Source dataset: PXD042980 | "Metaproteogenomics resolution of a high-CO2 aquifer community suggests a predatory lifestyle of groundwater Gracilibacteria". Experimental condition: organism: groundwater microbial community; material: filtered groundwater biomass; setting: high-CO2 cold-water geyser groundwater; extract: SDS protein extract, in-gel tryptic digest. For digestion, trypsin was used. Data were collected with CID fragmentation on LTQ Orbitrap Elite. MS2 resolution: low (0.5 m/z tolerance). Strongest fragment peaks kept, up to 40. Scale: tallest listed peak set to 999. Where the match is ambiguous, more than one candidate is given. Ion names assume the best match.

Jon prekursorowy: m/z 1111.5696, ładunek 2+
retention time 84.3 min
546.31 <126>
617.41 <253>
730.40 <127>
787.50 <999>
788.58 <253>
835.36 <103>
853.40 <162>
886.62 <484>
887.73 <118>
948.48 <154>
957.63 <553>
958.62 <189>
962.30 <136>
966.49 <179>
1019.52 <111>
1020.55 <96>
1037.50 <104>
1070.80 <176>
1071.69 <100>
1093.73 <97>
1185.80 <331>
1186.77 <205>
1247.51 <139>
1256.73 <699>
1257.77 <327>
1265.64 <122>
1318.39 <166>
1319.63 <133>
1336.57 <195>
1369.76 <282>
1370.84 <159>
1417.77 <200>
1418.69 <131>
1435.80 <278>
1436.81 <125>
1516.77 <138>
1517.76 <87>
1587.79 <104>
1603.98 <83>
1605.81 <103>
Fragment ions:
- 546.31: y5
- 787.50: y8 +ALG
- 886.62: y9 +V
- 957.63: y10 +A
- 1070.80: y11 +L
- 1185.80: y12 +D
- 1256.73: y13 +A
- 1369.76: y14 +I
- 1516.77: y15 +F
- 853.40: b8
- 966.49: b9 +I
- 1037.50: b10 +A
- 1265.64: b12 +DL
- 1336.57: b13 +A
- 1435.80: b14 +V
- 835.36: b8-H2O
- 948.48: b9-H2O
- 1019.52: b10-H2O
- 1247.51: b12-H2O
- 1417.77: b14-H2O
- 788.58: y8 iso1
- 887.73: y9 iso1
- 958.62: y10 iso1
- 1071.69: y11 iso1
- 1186.77: y12 iso1
- 1257.77: y13 iso1
- 1370.84: y14 iso1
- 1418.69: b14-H2O iso1
- 1436.81: b14 iso1
- 1517.76: y15 iso1
Ranking:
  SGETTDDFIADLAVALGTGQIK, probability 90%
Chemical formula: C96H156N24O36 | Intensity explained: 85% | Cleavages seen: 9 of 21 | Order not shown by the fragments: S1-D7, A15-G17, T18-K22